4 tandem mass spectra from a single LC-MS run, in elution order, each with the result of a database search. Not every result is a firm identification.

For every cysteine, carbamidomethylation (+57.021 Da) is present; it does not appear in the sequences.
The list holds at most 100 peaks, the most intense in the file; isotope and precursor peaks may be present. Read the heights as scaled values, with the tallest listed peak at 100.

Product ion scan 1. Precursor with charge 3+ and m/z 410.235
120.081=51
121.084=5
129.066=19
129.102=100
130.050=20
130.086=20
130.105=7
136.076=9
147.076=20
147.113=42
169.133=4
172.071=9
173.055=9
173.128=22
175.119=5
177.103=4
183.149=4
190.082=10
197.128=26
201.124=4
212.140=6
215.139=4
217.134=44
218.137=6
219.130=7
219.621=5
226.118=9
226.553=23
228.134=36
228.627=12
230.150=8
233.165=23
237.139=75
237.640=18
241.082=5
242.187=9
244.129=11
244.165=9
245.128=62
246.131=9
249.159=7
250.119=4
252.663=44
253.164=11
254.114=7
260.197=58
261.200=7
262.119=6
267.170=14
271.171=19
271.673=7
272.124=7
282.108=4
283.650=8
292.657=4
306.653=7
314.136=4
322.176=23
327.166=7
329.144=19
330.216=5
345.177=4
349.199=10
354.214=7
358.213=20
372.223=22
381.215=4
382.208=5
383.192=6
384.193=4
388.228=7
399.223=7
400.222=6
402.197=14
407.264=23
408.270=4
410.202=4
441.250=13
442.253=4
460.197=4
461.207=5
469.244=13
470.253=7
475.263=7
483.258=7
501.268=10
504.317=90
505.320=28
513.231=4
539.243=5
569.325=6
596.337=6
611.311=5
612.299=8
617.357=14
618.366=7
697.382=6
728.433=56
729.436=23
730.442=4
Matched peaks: 147.113 is y1; 260.197 is y2; 407.264 is y3; 504.317 is y4; 252.663 is y4^2; 728.433 is y6; 230.150 is b2; 345.177 is b3; 402.197 is b4; 501.268 is b5; 612.299 is b6; 306.653 is b6^2; 129.102 is y1-18; 130.086 is y1-17; 242.187 is y2-18; 212.140 is b2-18; 327.166 is b3-18; 483.258 is b5-18; 272.124 is internal DGV; 322.176 is internal Q(-nh3)LP; 358.213 is internal LPF; 381.215 is internal GVQ(-nh3)L; 469.244 is internal Q(-nh3)LPF; 120.081 is imm F; 121.084 is imm F M+1; 130.105 is y1-18 M+1; 253.164 is y4^2 M+1; 261.200 is y2 M+1; 408.270 is y3 M+1; 505.320 is y4 M+1; 729.436 is y6 M+1; 730.442 is y6 M+2
Peptide: TKDGVQ(-nh3)LPFLK [0.75]

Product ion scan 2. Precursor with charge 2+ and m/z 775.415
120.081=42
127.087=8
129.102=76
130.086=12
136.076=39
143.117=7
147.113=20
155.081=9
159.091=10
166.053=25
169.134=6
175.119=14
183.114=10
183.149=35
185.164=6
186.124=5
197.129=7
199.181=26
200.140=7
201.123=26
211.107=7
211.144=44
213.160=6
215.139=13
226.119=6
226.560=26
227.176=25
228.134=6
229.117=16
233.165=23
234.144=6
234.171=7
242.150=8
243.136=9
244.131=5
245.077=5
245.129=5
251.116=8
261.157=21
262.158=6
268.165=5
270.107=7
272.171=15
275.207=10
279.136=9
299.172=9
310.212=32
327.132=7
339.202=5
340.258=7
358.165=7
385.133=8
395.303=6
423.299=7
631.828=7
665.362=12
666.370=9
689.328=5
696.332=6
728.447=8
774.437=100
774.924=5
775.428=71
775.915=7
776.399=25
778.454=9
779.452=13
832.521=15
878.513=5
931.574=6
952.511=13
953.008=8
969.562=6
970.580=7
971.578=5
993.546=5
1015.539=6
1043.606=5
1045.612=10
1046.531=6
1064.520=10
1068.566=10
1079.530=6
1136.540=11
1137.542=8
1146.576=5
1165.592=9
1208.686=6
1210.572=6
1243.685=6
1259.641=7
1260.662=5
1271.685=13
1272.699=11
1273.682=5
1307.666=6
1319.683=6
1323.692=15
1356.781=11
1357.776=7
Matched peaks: 166.053 is y1; 279.136 is y2; 1079.530 is y10; 1210.572 is y11; 227.176 is b2; 340.258 is b3; 728.447 is b6; 1043.606 is b9; 1271.685 is b12; 215.139 is y2-64; 1146.576 is y11-64; 199.181 is a2; 120.081 is imm F; 1272.699 is b12 M+1
Peptide: LLLMTRPAFGGNLM(ox) [0.75]

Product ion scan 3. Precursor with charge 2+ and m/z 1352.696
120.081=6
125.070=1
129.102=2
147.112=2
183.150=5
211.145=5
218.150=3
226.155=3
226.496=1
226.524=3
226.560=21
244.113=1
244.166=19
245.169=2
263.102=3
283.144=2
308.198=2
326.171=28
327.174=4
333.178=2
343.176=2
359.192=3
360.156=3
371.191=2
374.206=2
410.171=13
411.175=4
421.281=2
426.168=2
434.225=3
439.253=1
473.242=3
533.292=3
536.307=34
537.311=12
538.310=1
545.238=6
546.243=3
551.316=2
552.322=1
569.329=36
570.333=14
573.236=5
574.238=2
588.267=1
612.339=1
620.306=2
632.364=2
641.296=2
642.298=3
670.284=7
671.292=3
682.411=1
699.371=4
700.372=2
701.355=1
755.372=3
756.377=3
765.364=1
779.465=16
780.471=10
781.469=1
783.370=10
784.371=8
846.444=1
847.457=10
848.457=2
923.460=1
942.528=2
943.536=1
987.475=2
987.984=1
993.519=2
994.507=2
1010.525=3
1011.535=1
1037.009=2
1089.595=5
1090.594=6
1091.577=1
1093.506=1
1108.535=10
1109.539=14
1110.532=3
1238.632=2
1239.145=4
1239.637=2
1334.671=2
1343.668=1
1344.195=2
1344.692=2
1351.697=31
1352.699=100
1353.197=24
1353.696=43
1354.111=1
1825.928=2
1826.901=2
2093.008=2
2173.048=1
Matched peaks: 147.112 is y1; 218.150 is y2; 333.178 is y3; 434.225 is y4; 533.292 is y5; 632.364 is y6; 1825.928 is y17; 1238.632 is y24^2; 371.191 is b4; 612.339 is b6; 129.102 is y1-18; 1343.668 is prec-18^2; 1344.195 is prec-17^2; 1352.699 is prec^2; 120.081 is imm F; 1344.692 is prec-17^2 M+1; 1353.197 is prec^2 M+1; 1353.696 is prec^2 M+2
Peptide: LDAALQGPLPTQGGVEEFQVVVTDAK + a sodium ion in place of a proton (+21.982 Da) (site open) [0.40]

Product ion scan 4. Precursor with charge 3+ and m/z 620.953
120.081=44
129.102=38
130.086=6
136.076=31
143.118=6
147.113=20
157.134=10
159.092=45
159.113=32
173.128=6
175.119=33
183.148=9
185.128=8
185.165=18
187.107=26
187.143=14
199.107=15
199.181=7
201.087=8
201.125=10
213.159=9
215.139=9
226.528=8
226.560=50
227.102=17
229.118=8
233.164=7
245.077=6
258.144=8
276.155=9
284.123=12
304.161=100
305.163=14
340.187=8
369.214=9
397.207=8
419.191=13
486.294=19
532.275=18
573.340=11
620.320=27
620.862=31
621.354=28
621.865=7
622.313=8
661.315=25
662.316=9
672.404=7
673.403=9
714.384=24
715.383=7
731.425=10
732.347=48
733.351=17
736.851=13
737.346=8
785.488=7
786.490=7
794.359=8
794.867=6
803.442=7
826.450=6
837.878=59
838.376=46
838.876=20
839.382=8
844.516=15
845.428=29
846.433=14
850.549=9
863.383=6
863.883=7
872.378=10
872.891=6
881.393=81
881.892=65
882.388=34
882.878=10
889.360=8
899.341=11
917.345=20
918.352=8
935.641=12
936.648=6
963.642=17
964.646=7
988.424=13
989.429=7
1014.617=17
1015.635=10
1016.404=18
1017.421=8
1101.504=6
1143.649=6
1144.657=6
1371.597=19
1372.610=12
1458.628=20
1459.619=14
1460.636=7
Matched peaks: 175.119 is y1; 304.161 is y2; 419.191 is y3; 532.275 is y4; 661.315 is y5; 732.347 is y6; 845.428 is y7; 736.851 is y12^2; 794.359 is y13^2; 837.878 is y14^2; 881.393 is y15^2; 187.107 is b2; 917.345 is b8; 1016.404 is b9; 872.378 is y15-18^2; 872.891 is y15-17^2; 899.341 is b8-18; 159.113 is a2; 889.360 is a8; 988.424 is a9; 157.134 is internal LA-28; 173.128 is internal TV-28; 185.128 is internal LA; 185.165 is internal VL-28; 201.087 is internal AE; 201.125 is internal TV; 213.159 is internal VL; 229.118 is internal LD; 245.077 is internal DE; 120.081 is imm F; 305.163 is y2 M+1; 662.316 is y5 M+1; 733.351 is y6 M+1; 737.346 is y12^2 M+1; 794.867 is y13^2 M+1; 838.376 is y14^2 M+1; 838.876 is y14^2 M+2; 839.382 is y14^2 M+3; 846.433 is y7 M+1; 881.892 is y15^2 M+1; 882.388 is y15^2 M+2; 918.352 is b8 M+1; 989.429 is a9 M+1
Peptide: VSSDEFETVLAELDER + a sodium ion in place of a proton (+21.982 Da) (site open) [0.90]
Organism: Fervidobacterium pennivorans

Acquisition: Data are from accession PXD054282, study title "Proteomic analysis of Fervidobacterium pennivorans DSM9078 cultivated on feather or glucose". Sample organism: Fervidobacterium pennivorans DSM 9078. Experimental condition: strain: DSM 9078; genome: CP003260. Proteins were digested with trypsin. Instrument used: Orbitrap Exploris 480.